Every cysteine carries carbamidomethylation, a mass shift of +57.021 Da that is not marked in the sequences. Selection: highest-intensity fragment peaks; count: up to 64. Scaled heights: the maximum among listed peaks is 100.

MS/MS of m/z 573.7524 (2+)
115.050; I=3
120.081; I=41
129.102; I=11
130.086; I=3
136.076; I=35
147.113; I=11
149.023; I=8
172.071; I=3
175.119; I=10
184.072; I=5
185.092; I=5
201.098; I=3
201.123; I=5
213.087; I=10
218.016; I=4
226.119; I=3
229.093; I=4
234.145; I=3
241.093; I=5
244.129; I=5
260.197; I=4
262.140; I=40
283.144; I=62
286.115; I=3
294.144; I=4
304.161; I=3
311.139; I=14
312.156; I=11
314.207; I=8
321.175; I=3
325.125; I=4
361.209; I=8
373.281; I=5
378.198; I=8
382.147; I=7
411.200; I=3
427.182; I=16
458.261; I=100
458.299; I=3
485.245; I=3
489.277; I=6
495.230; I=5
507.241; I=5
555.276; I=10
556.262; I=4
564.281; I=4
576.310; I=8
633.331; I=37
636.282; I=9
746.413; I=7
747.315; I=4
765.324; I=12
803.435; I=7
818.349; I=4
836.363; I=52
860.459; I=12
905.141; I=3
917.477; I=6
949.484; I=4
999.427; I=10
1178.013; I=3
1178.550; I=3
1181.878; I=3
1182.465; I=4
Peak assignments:
147.11	y1 +K
234.15	y2 +S
321.18	y3 +S
378.20	y4 +G
507.24	y5 +E
636.28	y6 +E
765.32	y7 +E
836.36	y8 +A
999.43	y9 +Y
311.14	b2 +FY
129.10	y1-H2O
130.09	y1-NH3
747.32	y7-H2O
818.35	y8-H2O
283.14	a2
120.08	immonium F
136.08	immonium Y
Proposed sequence: FYAEEEGSSK
How sure: 0.99
Mass error: +2.2 ppm
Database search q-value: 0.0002
From protein: Phosphoglycerate kinase (A0A0F7SEK8)
Location: 125-134
Neutral mass: 1145.490 Da
Stretches of unproven order: none

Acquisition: Biological source: Phaffia rhodozyma. Experimental condition: strain: CBS 6938; genotype: wild type; material: cells; time: 12 h culture; extract: K-ε-GG ubiquitin remnant peptide enrichment. Enzymatic digestion was performed using trypsin. Acquired on Q Exactive HF-X with HCD.